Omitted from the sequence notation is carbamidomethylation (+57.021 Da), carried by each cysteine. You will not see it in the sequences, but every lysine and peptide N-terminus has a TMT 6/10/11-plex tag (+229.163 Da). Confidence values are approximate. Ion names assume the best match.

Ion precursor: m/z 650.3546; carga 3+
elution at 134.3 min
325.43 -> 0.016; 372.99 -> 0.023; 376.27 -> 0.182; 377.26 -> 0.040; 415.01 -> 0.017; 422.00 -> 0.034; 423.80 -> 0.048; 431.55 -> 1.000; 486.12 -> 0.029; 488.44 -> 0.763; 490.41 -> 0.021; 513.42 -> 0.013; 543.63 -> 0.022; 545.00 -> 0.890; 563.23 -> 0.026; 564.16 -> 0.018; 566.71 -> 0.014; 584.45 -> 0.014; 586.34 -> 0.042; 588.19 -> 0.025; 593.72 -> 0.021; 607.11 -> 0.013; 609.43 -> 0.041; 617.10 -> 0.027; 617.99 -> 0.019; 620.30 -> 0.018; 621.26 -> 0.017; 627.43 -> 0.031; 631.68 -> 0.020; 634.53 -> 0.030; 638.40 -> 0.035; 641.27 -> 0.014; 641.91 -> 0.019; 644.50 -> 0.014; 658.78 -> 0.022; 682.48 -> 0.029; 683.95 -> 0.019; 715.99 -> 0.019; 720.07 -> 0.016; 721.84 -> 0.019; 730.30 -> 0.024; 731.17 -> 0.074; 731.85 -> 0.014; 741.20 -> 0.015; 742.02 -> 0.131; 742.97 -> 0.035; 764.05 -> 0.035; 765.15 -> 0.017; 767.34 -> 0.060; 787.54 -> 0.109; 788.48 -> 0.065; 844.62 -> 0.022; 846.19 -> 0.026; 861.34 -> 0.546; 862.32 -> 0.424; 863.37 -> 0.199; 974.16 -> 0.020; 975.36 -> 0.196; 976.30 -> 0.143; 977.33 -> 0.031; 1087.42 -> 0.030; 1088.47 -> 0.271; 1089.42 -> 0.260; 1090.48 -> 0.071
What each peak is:
* 431.55 = y5++
* 545.00 = b8++
* 488.44 = b7++
* 861.34 = y5+
* 1088.47 = b8+
* 975.36 = b7+
* 376.27 = y1+
* 976.30 = b7+ iso1
* 742.02 = y11-NH3++
* 787.54 = b12++
* 423.80 = b6++
* 377.26 = y1+ iso1
* 563.23 = b3+
Likeliest peptide: GYLGPEQ[Deamidated]LPDCLK
Confidence: 0.98
Other contenders: none close
Elemental formula: C82[13C]8H143N17[15N]2O26S
Monoisotopic mass: 1948.0381 Da
Precursor mass error: +2.0 ppm
Explained intensity: 67%
Cleavages seen: 5 of 12
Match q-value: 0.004
Observed mass: 1948.042 Da

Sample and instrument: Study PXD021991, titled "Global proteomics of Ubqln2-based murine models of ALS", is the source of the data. Species listed for the study: Homo sapiens and Mus musculus. The study asks how loss or mutation of the proteasome shuttle UBQLN2, linked to familial ALS/FTD, changes the proteome of mouse neural tissue. This dataset is one TMT10-plex of hippocampus from Ubqln2 knockout and wild-type littermate male mice. It was split into 12 high-pH reversed-phase fractions, each analysed by SPS-MS3. Sample conditions: material: hippocampus; tmt channels: Ubqln2 knockout and wild type littermates mixed; method: TMT10-plex SPS-MS3, Orbitrap Fusion; fraction: 7. The enzyme used for digestion was trypsin. Fragmentation type: CID. Expect fragment mass errors of up to 0.5 m/z.